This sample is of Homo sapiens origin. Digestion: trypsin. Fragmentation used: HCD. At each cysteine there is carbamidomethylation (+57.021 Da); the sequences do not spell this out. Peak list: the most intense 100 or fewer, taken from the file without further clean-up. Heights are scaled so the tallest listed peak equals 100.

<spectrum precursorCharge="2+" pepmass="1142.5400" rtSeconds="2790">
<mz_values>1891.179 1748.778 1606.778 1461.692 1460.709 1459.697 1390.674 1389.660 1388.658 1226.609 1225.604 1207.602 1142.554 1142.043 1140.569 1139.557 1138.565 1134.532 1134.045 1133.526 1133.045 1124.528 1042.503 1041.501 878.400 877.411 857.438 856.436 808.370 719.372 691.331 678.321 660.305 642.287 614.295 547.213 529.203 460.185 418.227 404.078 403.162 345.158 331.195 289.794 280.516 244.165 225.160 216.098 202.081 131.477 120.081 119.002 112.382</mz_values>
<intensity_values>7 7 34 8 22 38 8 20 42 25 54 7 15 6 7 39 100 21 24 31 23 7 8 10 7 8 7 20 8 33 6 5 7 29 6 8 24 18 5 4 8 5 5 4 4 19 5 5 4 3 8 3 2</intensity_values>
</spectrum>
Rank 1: QSFGGSLFAYSPGGAHGMLSSPK at M+1
How sure: 0.85
Modified residues: none | Molecular formula: C102H151N27O31S | Theoretical neutral mass: 2282.0790 Da | Share of listed intensity explained: 73% | Backbone bonds with an ion: 12 of 22 | Protein match: AT-rich interactive domain-containing protein 3A (ARID3A, Q99856) | Protein positions: 352-374 | Taxon: Homo sapiens | Order taken from the database: Q1-S2, F3-L7, G13-A15, G17-L19, P22-K23
Fragment ions: 120.081 = imm F, 202.081 = int GGS, 216.098 = b2, 244.165 = y2, 331.195 = y3, 345.158 = b3-18, 403.162 = b4-17, 418.227 = y4, 460.185 = b5-17, 547.213 = b6-17, 660.305 = b7-17, 719.372 = y7, 856.436 = y8, 857.438 = y8 isotope, 877.411 = b9-18, 878.400 = b9-17, 1041.501 = y11, 1042.503 = y11 isotope, 1133.045 = parent-18^2+, 1133.526 = parent-17^2+, 1138.565 = y12, 1142.043 = parent^2+, 1142.554 = parent^2+ isotope, 1207.602 = y13-18, 1225.604 = y13, 1226.609 = y13 isotope, 1388.658 = y14, 1389.660 = y14 isotope, 1390.674 = y14 2nd isotope, 1459.697 = y15, 1460.709 = y15 isotope, 1606.778 = y16